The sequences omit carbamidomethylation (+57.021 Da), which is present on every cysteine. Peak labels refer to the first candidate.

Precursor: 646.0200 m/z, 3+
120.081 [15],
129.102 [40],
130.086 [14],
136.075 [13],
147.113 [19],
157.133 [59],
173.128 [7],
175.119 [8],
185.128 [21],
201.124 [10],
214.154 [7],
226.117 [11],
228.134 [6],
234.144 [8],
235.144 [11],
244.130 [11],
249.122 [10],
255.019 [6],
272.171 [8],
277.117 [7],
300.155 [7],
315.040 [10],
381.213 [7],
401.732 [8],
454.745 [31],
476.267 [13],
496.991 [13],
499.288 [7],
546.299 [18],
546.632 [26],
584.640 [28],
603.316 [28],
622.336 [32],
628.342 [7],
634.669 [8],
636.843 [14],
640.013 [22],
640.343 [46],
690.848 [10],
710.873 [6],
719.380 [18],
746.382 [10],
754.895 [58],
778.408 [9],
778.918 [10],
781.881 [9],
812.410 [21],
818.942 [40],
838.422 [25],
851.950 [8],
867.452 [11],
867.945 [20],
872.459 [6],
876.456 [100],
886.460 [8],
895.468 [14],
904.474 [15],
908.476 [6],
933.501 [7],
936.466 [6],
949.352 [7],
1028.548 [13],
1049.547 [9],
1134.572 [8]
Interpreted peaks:
ion	m/z
y1+	147.113
y2+	234.144
y3+	381.213
y7+	908.476
y7++	454.745
y9+	1134.572
y11++	719.380
y12++	754.895
y13++	818.942
y13+++	546.299
y14++	876.456
y14+++	584.640
y15+++	622.336
b2+	185.128
b3+	300.155
b5+	499.288
b7++	401.732
b9+	1028.548
b13++	778.408
b14++	851.950
b15++	895.468
y1-H2O+	129.102
y1-NH3+	130.086
y10-H2O++	636.843
y12-NH3++	746.382
y14-H2O++	867.452
y14-NH3++	867.945
b6-H2O+	628.342
b15-H2O++	886.460
a2+	157.133
prec-H2O+++	640.013
prec-NH3+++	640.343
int(DK)	244.130
int(EF-CO)	249.122
int(EF)	277.117
immonium F	120.081
y13+++ iso1	546.632
Interpretation: ALDKAFRPELREEFSK [fairly high, 90%]
Modified residues: none | Theoretical neutral mass: 1935.0214 Da | Mass error: +8.6 ppm

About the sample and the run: Species sampled: Homo sapiens. The digestion used trypsin. The experiment used HCD for fragmentation.